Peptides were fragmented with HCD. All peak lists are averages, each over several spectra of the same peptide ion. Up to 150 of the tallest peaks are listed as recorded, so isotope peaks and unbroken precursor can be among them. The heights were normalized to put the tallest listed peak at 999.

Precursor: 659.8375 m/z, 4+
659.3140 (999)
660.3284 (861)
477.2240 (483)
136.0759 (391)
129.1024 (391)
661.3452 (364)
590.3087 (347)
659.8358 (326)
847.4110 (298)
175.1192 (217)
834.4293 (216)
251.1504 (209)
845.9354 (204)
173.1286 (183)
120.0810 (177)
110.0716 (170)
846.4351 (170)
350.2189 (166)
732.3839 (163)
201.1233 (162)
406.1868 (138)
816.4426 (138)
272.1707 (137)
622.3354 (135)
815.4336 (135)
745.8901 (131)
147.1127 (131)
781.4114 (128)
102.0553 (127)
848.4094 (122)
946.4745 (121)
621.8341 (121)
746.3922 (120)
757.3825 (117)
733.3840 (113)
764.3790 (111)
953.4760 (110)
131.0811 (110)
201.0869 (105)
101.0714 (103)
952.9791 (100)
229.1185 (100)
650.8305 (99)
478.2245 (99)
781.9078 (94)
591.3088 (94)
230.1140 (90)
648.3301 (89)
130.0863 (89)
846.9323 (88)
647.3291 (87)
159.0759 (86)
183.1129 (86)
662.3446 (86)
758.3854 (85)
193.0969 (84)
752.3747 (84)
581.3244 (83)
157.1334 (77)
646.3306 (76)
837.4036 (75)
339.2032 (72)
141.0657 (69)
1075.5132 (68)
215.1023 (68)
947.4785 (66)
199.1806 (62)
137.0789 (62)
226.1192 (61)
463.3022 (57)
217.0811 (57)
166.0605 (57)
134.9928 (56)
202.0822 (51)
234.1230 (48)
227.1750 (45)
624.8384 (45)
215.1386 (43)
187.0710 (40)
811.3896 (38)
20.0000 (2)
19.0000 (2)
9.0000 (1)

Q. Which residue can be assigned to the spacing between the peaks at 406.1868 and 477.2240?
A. The match is alanine (A): gap 71.0372, residue mass 71.0371.

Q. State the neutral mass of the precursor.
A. Using (m/z − 1.00728) × 4, the mass is 2635.321 Da.

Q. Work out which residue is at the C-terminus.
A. Arginine, written R.

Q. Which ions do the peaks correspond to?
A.
| m/z | ion |
|---|---|
| 101.0714 | immonium Q |
| 102.0553 | immonium E |
| 110.0716 | immonium H |
| 131.0811 | internal-AS-CO |
| 141.0657 | internal-AS-H2O |
| 159.0759 | internal-AS |
| 175.1192 | y1 |
| 187.0710 | internal-DA |
| 201.0869 | internal-AE |
| 201.1233 | internal-EV-CO |
| 202.0822 | internal-SN |
| 215.1023 | internal-VD |
| 229.1185 | internal-EV |
| 251.1504 | b2 |
| 350.2189 | b3 |
| 406.1868 | y3 |
| 463.3022 | b4 |
| 477.2240 | y4 |
| 478.2245 | y4 13C |
| 581.3244 | b10++ |
| 590.3087 | y5 |
| 591.3088 | y5 13C |
| 624.8384 | b11++ |
| 659.8358 | prec++++ |
| 732.3839 | y7 |
| 733.3840 | y7 13C |
| 745.8901 | b13++ |
| 746.3922 | b13++ 13C |
| 752.3747 | b6 |
| 781.4114 | b14++ |
| 781.9078 | b14++ 13C |
| 845.9354 | b15++ |
| 846.4351 | b15++ 13C |
| 846.9323 | b15++ 13C2 |
| 847.4110 | y8 |
| 848.4094 | y8 13C |
| 946.4745 | y9 |
| 947.4785 | y9 13C |
| 952.9791 | b17++ |
| 953.4760 | b17++ 13C |
| 1075.5132 | y10 |

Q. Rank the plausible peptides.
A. {"IHVIC(cam)EKPLASNQAEVDAAIAC(cam)AR": 0.99}

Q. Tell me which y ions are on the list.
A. y1, y3, y4, y5, y7, y8, y9 and y10.

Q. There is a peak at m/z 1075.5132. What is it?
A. It is y10 at m/z 1075.5132: the last 10 residues (EVDAAIACAR), charge 1+.

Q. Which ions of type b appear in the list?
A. b2, b3, b4, b6, b10, b11, b13, b14, b15 and b17.